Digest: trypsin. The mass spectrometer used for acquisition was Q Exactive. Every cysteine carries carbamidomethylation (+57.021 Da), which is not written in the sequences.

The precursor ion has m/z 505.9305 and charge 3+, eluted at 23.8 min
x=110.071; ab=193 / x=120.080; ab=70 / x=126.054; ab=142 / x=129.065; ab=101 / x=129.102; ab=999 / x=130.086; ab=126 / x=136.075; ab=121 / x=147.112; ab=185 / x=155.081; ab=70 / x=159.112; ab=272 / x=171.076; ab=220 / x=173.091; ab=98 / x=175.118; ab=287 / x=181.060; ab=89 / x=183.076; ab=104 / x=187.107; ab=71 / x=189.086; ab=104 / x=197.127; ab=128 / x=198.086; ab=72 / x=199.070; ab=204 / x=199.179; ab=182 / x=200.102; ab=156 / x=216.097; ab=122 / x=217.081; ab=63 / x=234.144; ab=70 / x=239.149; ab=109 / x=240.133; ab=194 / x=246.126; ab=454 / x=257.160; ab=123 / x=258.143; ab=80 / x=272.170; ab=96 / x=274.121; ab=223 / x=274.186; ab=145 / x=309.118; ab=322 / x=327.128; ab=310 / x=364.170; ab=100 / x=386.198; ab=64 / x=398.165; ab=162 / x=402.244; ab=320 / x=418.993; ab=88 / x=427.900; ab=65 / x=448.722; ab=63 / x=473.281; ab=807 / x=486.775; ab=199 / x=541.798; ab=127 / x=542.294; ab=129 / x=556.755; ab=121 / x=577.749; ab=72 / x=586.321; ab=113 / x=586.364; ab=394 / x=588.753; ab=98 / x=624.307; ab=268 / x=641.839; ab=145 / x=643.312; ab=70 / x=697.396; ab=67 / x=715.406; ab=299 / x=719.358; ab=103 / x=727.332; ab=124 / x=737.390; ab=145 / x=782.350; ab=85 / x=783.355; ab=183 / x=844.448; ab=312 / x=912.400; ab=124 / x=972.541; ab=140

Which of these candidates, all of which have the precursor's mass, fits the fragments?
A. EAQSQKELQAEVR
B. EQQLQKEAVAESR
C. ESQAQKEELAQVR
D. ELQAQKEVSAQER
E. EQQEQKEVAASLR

Selected: C, ESQAQKEELAQVR.

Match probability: 99%
Peak assignments:
- 175.118: y(1)
- 189.086: a(2)
- 198.086: int(SQ-H2O)
- 199.070: b(2)-H2O
- 200.102: int(QA)
- 216.097: int(SQ)
- 217.081: b(2)
- 240.133: int(KE-H2O)
- 257.160: y(2)-NH3
- 258.143: int(KE)
- 274.186: y(2)
- 327.128: b(3)-H2O
- 398.165: b(4)-H2O
- 402.244: y(3)
- 473.281: y(4)
- 486.775: y(8)++
- 541.798: y(9)-H2O++
- 542.294: y(9)-NH3++
- 586.321: y(10)++
- 586.364: y(5)
- 641.839: y(11)-NH3++
- 697.396: y(6)-H2O
- 715.406: y(6)
- 783.355: b(7)-H2O
- 844.448: y(7)
- 912.400: b(8)-H2O
- 972.541: y(8)